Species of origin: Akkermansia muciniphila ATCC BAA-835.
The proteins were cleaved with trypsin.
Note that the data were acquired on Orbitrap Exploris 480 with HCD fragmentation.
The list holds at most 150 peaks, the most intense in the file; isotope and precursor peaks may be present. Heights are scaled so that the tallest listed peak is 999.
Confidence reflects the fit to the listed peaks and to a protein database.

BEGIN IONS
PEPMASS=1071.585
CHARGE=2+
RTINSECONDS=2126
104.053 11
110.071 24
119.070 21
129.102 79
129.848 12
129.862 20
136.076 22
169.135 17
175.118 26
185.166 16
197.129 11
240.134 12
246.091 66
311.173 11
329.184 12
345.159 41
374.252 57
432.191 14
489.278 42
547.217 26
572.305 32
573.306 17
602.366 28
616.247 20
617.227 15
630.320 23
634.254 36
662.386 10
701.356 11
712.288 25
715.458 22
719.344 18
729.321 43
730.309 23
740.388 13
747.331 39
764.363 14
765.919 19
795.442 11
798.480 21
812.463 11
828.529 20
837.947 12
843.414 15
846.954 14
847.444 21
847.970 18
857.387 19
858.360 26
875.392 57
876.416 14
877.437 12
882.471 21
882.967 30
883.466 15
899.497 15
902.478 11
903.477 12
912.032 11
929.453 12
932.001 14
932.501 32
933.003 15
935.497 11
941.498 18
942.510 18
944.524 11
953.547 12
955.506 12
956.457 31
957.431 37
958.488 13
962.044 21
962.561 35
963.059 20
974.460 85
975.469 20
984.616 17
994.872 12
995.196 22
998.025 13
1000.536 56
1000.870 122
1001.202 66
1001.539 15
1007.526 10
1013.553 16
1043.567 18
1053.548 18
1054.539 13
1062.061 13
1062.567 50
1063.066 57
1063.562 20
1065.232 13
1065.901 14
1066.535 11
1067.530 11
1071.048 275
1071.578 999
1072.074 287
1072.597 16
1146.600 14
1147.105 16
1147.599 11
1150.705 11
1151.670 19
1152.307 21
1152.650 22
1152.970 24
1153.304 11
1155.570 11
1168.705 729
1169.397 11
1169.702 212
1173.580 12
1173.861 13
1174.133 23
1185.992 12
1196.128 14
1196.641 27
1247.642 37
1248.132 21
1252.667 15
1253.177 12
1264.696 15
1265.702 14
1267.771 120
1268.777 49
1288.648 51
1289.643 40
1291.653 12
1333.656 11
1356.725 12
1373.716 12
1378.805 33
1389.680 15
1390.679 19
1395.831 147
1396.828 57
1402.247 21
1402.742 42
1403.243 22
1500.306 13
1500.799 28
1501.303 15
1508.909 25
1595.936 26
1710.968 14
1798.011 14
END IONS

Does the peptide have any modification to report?
No, nothing to report.

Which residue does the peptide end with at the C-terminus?
R (arginine).

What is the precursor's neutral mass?
In daltons, 2141.155, from (m/z − 1.00728) × 2.

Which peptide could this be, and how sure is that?
  MNVSDSIQVPSGVLLIDKAR, very high, 99%

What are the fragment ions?
  104.05 imm M
  169.14 internal VP-CO
  175.12 y1
  197.13 internal VP
  246.09 b2
  311.17 internal SIQ-H2O
  329.18 internal SIQ
  345.16 b3
  374.25 y3
  432.19 b4
  489.28 y4
  547.22 b5
  602.37 y5
  616.25 b6-H2O
  617.23 b6-NH3
  634.25 b6
  719.34 a7
  729.32 b7-H2O
  730.31 b7-NH3
  747.33 b7
  798.48 y15^2
  828.53 y7
  857.39 b8-H2O
  858.36 b8-NH3
  875.39 b8
  899.50 y17^2
  956.46 b9-H2O
  957.43 b9-NH3
  974.46 b9
  975.47 b9+i
  984.62 y9
  1062.57 p-H2O^2
  1063.07 p-H2O^2+i
  1063.56 p-H2O^2+2i
  1071.58 p^2
  1072.07 p^2+i
  1150.71 y11-H2O
  1151.67 y11-NH3
  1168.71 y11
  1169.70 y11+i
  1267.77 y12
  1268.78 y12+i
  1378.81 y13-NH3
  1395.83 y13
  1396.83 y13+i
  1508.91 y14
  1595.94 y15
  1710.97 y16
  1798.01 y17

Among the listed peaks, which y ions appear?
y1, y3, y4, y5, y7, y9, y11, y12, y13, y14, y15, y16 and y17.

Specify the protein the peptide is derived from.
tRNA pseudouridine synthase B (truB, B2UQ50), residues 1 to 20.

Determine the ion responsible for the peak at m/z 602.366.
The peak at m/z 602.366 belongs to y5, i.e. the last 5 residues (IDKAR), charge 1+.

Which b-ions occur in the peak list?
b2, b3, b4, b5, b6, b7, b8 and b9.